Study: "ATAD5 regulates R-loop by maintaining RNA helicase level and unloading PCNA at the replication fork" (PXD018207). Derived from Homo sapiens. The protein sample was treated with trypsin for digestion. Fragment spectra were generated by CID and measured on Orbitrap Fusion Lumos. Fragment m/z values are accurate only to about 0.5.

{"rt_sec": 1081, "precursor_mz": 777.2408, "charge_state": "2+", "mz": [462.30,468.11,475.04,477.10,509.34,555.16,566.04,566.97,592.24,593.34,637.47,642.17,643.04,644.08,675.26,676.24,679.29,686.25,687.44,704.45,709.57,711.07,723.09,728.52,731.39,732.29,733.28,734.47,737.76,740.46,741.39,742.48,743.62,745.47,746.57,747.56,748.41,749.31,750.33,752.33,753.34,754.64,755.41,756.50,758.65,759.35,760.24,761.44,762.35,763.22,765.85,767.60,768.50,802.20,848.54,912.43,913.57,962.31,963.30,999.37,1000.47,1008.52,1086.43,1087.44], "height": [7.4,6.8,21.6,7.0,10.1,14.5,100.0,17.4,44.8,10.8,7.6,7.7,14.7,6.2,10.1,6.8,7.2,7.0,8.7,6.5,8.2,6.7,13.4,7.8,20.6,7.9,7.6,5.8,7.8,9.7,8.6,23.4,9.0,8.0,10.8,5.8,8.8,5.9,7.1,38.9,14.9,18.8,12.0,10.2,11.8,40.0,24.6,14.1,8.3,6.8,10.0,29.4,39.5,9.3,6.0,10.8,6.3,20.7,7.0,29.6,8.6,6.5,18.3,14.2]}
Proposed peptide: VGC[+57.0215]C[+47.9847]SSC[+57.0215]C[+57.0215]PC[+57.0215]C[+57.0215]R (0.30)
Observed mass: 1552.467 Da
Identified fragments: [(468.11, "b4"), (555.16, "b5"), (592.24, "y4"), (593.34, "y4 iso1"), (642.17, "b6"), (752.33, "y5"), (753.34, "y5 iso1"), (768.50, "p-H2O++"), (802.20, "b7"), (912.43, "y6"), (913.57, "y6 iso1"), (962.31, "b8"), (963.30, "b8 iso1"), (999.37, "y7"), (1000.47, "y7 iso1"), (1086.43, "y8"), (1087.44, "y8 iso1")]